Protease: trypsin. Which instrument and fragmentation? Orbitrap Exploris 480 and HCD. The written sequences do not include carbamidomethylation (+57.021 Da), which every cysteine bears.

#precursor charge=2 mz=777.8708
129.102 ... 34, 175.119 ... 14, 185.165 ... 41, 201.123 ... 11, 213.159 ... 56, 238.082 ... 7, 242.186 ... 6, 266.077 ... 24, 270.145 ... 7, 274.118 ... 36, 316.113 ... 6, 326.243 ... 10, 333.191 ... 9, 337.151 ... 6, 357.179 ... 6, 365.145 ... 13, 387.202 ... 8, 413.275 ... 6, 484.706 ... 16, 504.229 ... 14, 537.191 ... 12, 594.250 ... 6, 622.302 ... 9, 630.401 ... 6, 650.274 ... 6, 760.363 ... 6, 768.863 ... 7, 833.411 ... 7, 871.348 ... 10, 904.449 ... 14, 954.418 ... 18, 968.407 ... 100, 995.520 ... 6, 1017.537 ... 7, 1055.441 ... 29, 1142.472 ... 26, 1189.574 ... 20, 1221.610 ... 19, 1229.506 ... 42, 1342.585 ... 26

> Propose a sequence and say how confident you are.
LVLSSSPGGYCVCR
Confidence: 99%

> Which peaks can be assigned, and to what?
m/z 968.407: y8
m/z 213.159: b2
m/z 1229.506: y11
m/z 185.165: a2
m/z 1055.441: y9
m/z 1142.472: y10
m/z 1342.585: y12
m/z 484.706: y8^2
m/z 175.119: y1
m/z 201.123: int LS
m/z 326.243: b3
m/z 871.348: y7
m/z 768.863: p-18^2
m/z 594.250: y4
m/z 413.275: b4

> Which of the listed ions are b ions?
b2, b3 and b4.

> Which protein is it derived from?
Uncharacterized protein (RL0239, Q1MMS4, Rhizobium johnstonii), residues 237 to 250 (other genes whose proteins hold it: 3).

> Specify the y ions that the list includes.
y1, y4, y7, y8, y9, y10, y11 and y12.